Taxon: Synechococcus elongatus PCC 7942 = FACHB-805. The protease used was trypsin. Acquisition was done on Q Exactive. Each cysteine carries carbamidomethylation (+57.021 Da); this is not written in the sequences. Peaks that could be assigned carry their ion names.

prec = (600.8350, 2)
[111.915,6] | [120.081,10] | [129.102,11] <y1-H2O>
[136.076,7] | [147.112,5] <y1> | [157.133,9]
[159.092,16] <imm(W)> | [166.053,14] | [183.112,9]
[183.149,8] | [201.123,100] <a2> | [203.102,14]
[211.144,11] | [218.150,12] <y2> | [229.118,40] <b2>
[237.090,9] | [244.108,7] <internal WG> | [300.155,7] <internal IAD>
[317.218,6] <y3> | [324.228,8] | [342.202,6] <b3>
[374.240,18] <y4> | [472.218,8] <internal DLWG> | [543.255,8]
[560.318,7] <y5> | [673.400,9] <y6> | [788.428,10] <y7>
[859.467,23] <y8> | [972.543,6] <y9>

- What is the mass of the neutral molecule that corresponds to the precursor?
  First m/z − 1.00728, then × 2: 1199.655 Da.

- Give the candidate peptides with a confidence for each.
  {"DLIADLWGVAK": "confident"}

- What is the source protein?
  DUF1257 domain-containing protein (Synpcc7942_0418, Q31R69), residues 67 to 77.